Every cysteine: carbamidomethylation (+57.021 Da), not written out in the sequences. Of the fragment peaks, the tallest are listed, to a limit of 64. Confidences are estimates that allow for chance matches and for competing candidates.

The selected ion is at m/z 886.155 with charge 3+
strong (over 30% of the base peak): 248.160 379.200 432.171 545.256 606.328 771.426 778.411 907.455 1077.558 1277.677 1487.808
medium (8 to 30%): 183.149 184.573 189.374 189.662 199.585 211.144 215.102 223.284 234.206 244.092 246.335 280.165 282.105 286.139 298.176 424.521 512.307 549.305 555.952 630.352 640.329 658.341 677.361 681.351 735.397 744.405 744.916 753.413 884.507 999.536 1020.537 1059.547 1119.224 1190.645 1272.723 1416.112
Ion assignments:
248.160	y2 +TK
379.200	y3 +M
549.305	y5 +GI
606.328	y6 +G
677.361	y7 +A
778.411	y8 +T
907.455	y9 +E
1020.537	y10 +I
1077.558	y11 +G
1190.645	y12 +L
1277.677	y13 +S
1487.808	y15 +PL
744.405	y15 2+
432.171	b4
545.256	b5 +I
658.341	b6 +L
771.426	b7 +L
884.507	b8 +L
999.536	b9 +D
1059.547	y11-H2O
735.397	y15-H2O 2+
640.329	b6-H2O
753.413	b7-H2O
183.149	PL-CO internal
211.144	PL internal
215.102	DV internal
244.092	NE internal
280.165	PLS-H2O internal
286.139	DVA internal
298.176	PLS internal
Possible sequences:
- STNEILLLDVAPLSLGIETAGGIMTK (confidence 99%)
Modifications: none
Monoisotopic mass: 2655.4405 Da

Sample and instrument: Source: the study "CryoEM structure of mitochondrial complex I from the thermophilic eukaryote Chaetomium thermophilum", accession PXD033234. Source species: Thermochaetoides thermophila. Sample conditions: material: purified mitochondrial complex I. Protease used: trypsin. The instrument was Orbitrap Fusion Lumos, and the fragmentation method was HCD.